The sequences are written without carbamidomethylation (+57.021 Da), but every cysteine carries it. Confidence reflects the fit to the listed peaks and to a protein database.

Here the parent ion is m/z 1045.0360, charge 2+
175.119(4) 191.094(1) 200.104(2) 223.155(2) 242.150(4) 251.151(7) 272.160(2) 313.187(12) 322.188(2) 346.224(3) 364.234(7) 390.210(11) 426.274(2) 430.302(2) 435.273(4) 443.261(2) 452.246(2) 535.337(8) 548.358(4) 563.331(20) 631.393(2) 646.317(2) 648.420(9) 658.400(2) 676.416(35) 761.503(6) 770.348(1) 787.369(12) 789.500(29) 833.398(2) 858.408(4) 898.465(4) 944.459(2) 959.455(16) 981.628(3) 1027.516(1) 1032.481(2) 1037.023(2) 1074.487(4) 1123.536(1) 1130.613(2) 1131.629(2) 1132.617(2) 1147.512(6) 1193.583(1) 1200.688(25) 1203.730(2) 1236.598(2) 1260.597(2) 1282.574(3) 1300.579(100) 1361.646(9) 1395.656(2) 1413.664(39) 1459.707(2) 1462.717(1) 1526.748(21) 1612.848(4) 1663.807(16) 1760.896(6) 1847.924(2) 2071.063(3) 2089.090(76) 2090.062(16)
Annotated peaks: y1 +R = 175.119, y4 +SAG = 390.210, y9 = 787.369, y10 +A = 858.408, y11 +T = 959.455, y12 +D = 1074.487, y14 +PE = 1300.579, y15 +L = 1413.664, y16 +L = 1526.748, y17 +H = 1663.807, y19 +AL = 1847.924, b2 +LQ = 242.150, b3 +A = 313.187, b4 +L = 426.274, b5 +H = 563.331, b6 +L = 676.416, b7 +L = 789.500, b10 +PED = 1130.613, y9-NH3 = 770.348, y14-H2O = 1282.574, y15-H2O = 1395.656, b6-H2O = 658.400, a5 = 535.337, a6 = 648.420, a7 = 761.503, int(QA) = 200.104, int(LH-CO) = 223.155, int(LH) = 251.151, int(ALH) = 322.188, int(LHL) = 364.234, int(ALHL) = 435.273
Peptide call: LQALHLLPEDTAPGAGDSAGR
Assignment confidence: 0.99
Formula: C89H145N27O31 | Calculated monoisotopic mass: 2088.0600 Da | Matched intensity: 67% | Bond coverage: 12 of 20 | From protein: Pentachlorophenol 4-monooxygenase (pcpB3, A0ABY3YUB9) | Precursor neutral mass: 2088.057 Da | Residues whose order the peaks leave open: L1-Q2, P8-E9, P13-D17, S18-G20

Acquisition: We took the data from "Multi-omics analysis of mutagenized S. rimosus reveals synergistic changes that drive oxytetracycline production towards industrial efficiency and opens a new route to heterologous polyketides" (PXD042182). Origin (species): Streptomyces rimosus subsp. rimosus. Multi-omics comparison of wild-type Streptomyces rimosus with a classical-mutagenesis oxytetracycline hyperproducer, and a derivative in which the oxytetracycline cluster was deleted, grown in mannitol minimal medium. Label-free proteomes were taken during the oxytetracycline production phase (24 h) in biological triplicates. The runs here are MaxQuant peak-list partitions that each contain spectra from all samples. Digested with trypsin. Instrument of acquisition: Q Exactive HF. These are deconvoluted peaks, so an ion of higher charge, the precursor included, can appear at its 1+ m/z.